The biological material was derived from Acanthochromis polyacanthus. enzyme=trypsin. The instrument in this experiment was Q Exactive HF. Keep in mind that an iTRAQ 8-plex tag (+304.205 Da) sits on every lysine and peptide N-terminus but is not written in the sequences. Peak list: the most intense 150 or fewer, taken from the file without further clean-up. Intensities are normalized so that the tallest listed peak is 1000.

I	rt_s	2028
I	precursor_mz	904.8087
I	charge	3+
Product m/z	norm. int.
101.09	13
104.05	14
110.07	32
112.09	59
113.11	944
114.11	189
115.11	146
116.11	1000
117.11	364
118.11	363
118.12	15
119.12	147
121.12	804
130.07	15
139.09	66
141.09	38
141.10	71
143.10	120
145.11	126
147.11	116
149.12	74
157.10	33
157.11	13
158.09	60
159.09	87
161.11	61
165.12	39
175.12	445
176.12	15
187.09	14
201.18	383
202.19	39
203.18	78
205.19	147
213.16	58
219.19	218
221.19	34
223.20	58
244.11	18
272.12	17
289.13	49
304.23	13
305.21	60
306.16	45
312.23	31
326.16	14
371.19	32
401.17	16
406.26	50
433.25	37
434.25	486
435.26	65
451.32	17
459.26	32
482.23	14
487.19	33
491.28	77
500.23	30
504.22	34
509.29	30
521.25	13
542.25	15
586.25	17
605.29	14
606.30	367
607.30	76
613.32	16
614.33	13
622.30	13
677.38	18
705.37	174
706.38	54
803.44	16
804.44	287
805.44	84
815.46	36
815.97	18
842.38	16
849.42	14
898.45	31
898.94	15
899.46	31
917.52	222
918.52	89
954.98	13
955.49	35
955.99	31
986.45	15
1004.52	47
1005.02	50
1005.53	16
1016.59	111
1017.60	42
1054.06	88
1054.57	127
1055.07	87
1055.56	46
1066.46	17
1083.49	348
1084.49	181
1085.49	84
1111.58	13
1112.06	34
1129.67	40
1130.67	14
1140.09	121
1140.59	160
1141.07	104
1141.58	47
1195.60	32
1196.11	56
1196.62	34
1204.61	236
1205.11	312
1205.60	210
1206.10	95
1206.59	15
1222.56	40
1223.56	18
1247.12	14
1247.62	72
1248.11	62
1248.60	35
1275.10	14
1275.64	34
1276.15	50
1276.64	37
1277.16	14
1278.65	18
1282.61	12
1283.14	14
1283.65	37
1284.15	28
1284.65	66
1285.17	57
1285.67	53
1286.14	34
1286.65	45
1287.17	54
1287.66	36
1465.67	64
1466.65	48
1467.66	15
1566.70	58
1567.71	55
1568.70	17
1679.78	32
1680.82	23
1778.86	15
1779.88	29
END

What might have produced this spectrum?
{"EGDVVIVLTGWRPGSGYTNTMR": "very high, 99%"}

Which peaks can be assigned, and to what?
[(116.11, "reporter ion"), (113.11, "reporter ion"), (121.12, "reporter ion"), (434.25, "b1"), (175.12, "y1"), (606.30, "b3"), (117.11, "reporter ion"), (118.11, "reporter ion"), (1083.49, "y10"), (804.44, "b5"), (917.52, "b6"), (114.11, "reporter ion"), (1084.49, "y10 isotope"), (705.37, "b4"), (1140.59, "y21++ isotope"), (119.12, "reporter ion"), (115.11, "reporter ion"), (1054.57, "y19++ isotope"), (1140.09, "y21++"), (1016.59, "b7"), (918.52, "b6 isotope"), (1054.06, "y19++"), (1055.07, "y19++ 2nd isotope"), (159.09, "immonium W"), (1085.49, "y10 2nd isotope"), (805.44, "b5 isotope"), (491.28, "b2"), (607.30, "b3 isotope"), (435.26, "b1 isotope"), (1465.67, "y13-NH3"), (158.09, "y1-NH3"), (112.09, "immonium R-NH3"), (1566.70, "y14-NH3"), (213.16, "int(VI)"), (1196.11, "b20-NH3++ isotope"), (1567.71, "y14-NH3 isotope"), (706.38, "b4 isotope"), (1005.02, "y18++ isotope"), (406.26, "a1"), (289.13, "y2-NH3"), (1004.52, "y18++"), (306.16, "y2"), (1017.60, "b7 isotope"), (1129.67, "b8"), (1222.56, "y11-NH3"), (815.46, "b12++"), (504.22, "y4-NH3"), (1196.62, "b20-NH3++ 2nd isotope"), (1679.78, "y15-NH3"), (371.19, "int(GDVV)"), (1195.60, "b20-NH3++"), (898.45, "y16++"), (312.23, "int(VVI)"), (1223.56, "y11-NH3 isotope"), (815.97, "b12++ isotope"), (244.11, "int(GW)"), (677.38, "a4"), (272.12, "int(GDV)"), (1066.46, "y10-NH3"), (842.38, "y7"), (176.12, "y1 isotope"), (1778.86, "y16-NH3"), (542.25, "y10++"), (986.45, "y9"), (118.12, "reporter ion"), (1130.67, "b8 isotope"), (104.05, "immonium M"), (1111.58, "y20++"), (157.11, "y1-H2O"), (622.30, "y5"), (954.98, "y17++"), (521.25, "y4")]

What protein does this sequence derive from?
Pyruvate kinase (A0A3Q1FHT2), residues 508 to 529; the same sequence is also encoded elsewhere (other genes: 1).

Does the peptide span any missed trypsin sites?
Count: 0.

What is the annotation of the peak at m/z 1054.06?
Identity of m/z 1054.06: y19++ - the last 19 residues (VVIVLTGWRPGSGYTNTMR), charge 2+.